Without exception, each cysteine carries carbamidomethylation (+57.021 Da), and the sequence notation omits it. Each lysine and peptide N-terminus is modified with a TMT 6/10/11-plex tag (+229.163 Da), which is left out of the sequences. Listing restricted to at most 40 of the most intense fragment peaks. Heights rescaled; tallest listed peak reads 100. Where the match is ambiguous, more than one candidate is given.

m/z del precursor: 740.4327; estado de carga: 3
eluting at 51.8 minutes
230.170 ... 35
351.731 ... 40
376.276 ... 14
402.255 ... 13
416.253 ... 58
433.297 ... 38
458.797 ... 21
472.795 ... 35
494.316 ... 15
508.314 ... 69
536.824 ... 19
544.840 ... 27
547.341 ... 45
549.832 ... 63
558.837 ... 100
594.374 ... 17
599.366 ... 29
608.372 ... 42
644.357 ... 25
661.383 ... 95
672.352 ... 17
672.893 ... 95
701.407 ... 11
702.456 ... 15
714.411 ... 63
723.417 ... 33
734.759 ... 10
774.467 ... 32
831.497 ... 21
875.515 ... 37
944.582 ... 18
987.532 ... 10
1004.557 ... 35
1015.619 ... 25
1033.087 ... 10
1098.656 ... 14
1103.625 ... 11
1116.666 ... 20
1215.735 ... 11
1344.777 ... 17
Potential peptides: {"KDEIATVETINNGK": "firm, 99%"}
PTMs: only the fixed ones; Monoisotopic mass: 2218.2777 Da; Precursor error: -0.7 ppm; Explained intensity: 89%; Backbone bonds with an ion: 12 of 13; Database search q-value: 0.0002; From protein: 4-trimethylaminobutyraldehyde dehydrogenase (Aldh9a1, Q9JLJ2); Residues: 88-101; Precursor neutral mass: 2218.276 Da; Residues the ladder does not order: K1-D2
Explained peaks: 376.28 y1 | 433.30 y2 | 547.34 y3 | 661.38 y4 | 774.47 y5 | 875.52 y6 | 1004.56 y7 | 1103.63 y8 | 702.46 b2 | 351.73 b2^2+ | 831.50 b3 | 416.25 b3^2+ | 944.58 b4 | 472.80 b4^2+ | 1015.62 b5 | 508.31 b5^2+ | 1116.67 b6 | 558.84 b6^2+ | 1215.74 b7 | 608.37 b7^2+ | 1344.78 b8 | 672.89 b8^2+ | 723.42 b9^2+ | 644.36 y4-NH3 | 987.53 y7-NH3 | 1098.66 b6-H2O | 549.83 b6-H2O^2+ | 599.37 b7-H2O^2+ | 714.41 b9-H2O^2+ | 734.76 precursor-NH3^3+ | 230.17 whole tag

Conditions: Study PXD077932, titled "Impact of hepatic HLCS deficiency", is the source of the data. The biological source of the sample is Mus musculus. Conditions of this sample: run type: fraction series; material: liver; genotype: Hlcs floxed; time: 24 h fasted; tmt mix: eGFP-injected control and iCre-injected Hlcs liver knockout; fraction: 4. Digestion enzyme: trypsin. MS2 spectra: HCD, acquired on Orbitrap Fusion Lumos.